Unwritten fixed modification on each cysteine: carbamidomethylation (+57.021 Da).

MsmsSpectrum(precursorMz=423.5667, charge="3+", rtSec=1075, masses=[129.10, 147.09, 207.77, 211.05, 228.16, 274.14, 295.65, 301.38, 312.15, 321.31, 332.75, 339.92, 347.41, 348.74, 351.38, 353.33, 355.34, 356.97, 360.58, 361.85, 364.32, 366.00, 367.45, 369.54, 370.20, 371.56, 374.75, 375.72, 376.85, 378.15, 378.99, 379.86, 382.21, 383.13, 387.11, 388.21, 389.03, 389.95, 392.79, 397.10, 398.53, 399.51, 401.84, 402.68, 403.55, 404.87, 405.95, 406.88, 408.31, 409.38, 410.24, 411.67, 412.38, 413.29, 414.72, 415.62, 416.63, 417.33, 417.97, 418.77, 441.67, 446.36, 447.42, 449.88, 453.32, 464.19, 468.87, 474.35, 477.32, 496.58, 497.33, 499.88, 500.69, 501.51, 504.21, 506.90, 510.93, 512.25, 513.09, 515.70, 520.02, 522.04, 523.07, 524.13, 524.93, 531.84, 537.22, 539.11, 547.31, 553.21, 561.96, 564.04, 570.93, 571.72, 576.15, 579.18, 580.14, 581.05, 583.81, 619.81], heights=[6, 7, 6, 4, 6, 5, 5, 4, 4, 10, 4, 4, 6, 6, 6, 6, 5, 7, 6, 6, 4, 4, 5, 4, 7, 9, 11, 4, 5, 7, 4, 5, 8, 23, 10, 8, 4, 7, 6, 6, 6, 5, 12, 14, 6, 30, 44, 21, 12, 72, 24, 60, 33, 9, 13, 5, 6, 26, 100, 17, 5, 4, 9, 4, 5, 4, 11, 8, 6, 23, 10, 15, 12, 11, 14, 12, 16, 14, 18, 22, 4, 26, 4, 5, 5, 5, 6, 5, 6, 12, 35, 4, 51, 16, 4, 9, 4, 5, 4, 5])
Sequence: KVEGLTHEVEK (confidence 99%)
Formula: C55H93N15O19
Matched intensity: 21%
Observed mass: 1267.678 Da
Stretches of unproven order: E3-T6, E8-V9
Marked peaks: 147.09 (y1) | 228.16 (b2) | 321.31 (y5^2) | 383.13 (b7^2) | 417.97 (precursor-18^3) | 497.33 (b9^2) | 504.21 (y4) | 561.96 (b10^2) | 570.93 (y10^2)

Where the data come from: The digesting enzyme was trypsin. The experiment used CID for fragmentation. Fragment m/z values are accurate only to about 0.5.